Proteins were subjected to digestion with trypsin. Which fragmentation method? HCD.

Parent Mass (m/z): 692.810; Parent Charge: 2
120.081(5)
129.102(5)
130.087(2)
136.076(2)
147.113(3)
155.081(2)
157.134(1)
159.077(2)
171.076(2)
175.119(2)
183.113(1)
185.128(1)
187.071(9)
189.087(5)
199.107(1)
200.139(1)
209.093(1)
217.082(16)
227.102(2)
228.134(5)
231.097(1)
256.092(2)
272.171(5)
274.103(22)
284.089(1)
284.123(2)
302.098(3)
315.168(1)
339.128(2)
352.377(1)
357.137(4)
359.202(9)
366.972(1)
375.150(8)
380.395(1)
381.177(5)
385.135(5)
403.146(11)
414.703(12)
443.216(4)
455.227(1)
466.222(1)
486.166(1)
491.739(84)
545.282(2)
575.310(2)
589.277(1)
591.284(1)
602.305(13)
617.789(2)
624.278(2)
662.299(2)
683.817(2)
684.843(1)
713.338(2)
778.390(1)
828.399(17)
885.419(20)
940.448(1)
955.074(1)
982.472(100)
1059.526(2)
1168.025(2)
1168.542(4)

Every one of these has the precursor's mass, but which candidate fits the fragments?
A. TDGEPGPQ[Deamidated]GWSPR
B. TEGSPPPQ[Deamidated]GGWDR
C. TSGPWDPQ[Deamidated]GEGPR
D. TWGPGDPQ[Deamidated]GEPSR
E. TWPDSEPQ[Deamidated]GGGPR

Answer: A

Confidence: 99%
Ion assignments: int(PG) = 155.08; int(GE-CO) = 159.08; y(1) = 175.12; int(GE) = 187.07; a(2) = 189.09; int(EP-CO) = 199.11; int(EP-H2O) = 209.09; b(2) = 217.08; int(EP) = 227.10; b(3)-H2O = 256.09; y(2) = 272.17; b(3) = 274.10; int(DGE-H2O) = 284.09; int(GEP) = 284.12; int(DGE) = 302.10; y(3) = 359.20; a(4) = 375.15; int(EPGP) = 381.18; b(4)-H2O = 385.14; b(4) = 403.15; y(7)²⁺ = 414.70; y(8)²⁺ = 443.22; y(9)²⁺ = 491.74; y(4) = 545.28; y(5) = 602.31; int(PGPQ[Deamidated]GW) = 624.28; y(6)-H2O = 713.34; y(7) = 828.40; y(8) = 885.42; y(9) = 982.47; y(11) = 1168.54